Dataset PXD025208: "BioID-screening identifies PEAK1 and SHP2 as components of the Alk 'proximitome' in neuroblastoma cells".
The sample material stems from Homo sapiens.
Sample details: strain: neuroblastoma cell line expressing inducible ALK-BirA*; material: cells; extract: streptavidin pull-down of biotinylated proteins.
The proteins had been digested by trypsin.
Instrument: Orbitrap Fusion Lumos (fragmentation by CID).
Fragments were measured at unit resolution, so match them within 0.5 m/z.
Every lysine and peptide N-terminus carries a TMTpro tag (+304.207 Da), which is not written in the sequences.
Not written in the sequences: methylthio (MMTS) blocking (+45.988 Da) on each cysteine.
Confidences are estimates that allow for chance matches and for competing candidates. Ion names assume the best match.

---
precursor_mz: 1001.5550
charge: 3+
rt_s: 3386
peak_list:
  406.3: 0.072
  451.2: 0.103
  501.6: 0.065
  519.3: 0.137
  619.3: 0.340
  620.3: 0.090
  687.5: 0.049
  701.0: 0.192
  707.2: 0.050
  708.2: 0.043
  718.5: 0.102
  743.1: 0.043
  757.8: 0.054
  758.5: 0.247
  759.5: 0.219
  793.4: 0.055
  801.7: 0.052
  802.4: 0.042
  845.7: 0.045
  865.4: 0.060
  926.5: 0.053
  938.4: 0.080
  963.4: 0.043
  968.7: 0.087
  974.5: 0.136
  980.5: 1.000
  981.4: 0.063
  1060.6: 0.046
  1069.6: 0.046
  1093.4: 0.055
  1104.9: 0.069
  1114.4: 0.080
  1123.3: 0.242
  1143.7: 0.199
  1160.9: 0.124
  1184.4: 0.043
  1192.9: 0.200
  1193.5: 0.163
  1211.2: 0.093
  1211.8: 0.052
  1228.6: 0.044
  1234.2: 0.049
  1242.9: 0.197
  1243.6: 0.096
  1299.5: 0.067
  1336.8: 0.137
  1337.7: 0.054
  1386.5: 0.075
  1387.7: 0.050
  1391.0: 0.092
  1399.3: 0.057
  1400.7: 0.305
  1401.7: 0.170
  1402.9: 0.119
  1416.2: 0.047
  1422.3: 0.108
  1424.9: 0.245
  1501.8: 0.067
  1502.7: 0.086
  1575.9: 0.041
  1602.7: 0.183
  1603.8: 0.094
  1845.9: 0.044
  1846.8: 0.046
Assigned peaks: b1 406.3, y1 451.2, b2 519.3, y3 619.3, y3 M+1 620.3, b4 687.5, y10++ 701.0, y4 718.5, b5 758.5, y5 865.4, b7 926.5, b19-H2O++ 1060.6, b19++ 1069.6, y19++ 1123.3, b21++ 1192.9, b10 1228.6, y22++ 1242.9, y10 1400.7, y10 M+1 1401.7, b14 1602.7, b14 M+1 1603.8
Best candidate: TLPAAPASTNTTATPSLTHM[Oxidation]VPAK [0.99]
Formula: C119[13C]14H222N30[15N]4O41S | Calculated mass: 3001.6404 Da | Mass error: +0.9 ppm | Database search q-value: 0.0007 | Organism: Homo sapiens | Residues whose order the peaks leave open: P3-A4, P6-A7, S8-N10, T11-T14, P15-H19, P22-A23